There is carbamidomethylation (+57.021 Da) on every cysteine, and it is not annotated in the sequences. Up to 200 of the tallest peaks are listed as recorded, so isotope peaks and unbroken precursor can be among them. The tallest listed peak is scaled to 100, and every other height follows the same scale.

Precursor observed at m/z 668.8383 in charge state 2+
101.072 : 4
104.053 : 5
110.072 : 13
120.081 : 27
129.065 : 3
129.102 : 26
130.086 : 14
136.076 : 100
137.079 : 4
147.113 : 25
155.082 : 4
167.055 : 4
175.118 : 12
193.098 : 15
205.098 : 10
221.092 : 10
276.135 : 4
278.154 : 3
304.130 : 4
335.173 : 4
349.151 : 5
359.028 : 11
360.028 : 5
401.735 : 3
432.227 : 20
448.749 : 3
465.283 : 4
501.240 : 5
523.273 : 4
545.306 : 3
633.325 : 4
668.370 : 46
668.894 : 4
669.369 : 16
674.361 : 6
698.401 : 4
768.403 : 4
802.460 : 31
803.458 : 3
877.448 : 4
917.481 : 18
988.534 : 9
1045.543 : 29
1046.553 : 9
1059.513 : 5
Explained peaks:
136.076	Y immonium
802.460	y7
1045.543	y10
129.102	y1-H2O
147.113	y1
432.227	y4
917.481	y8
193.098	internal-GY-CO
130.086	y1-NH3
221.092	internal-GY
1046.553	y10 isotope
988.534	y9
104.053	M immonium
349.151	b4
1059.513	b11
101.072	a2
155.082	internal-PG
335.173	y3
633.325	y12++
137.079	Y immonium isotope
523.273	y10++
129.065	b2
803.458	y7 isotope
278.154	y2
545.306	y5
401.735	y7++
Proposed peptide: AGYGADTRLPGMK
Confidence: very strong
Modifications: none | Formula: C57H93N17O18S | Monoisotopic mass: 1335.6605 Da | Intensity explained: 66% | Cleavages seen: 11 of 12 | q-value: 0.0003 | Precursor neutral mass: 1335.662 Da | Residues whose order the peaks leave open: T7-R8

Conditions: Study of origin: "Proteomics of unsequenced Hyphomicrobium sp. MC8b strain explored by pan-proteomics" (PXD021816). This one is from Hyphomicrobium sp. MC8b. Conditions of this sample: strain: MC8b; material: cells; medium: mineral minimal medium; time: exponential phase; genome: PRJEB40967. The digesting enzyme was trypsin. Instrument | Q Exactive HF.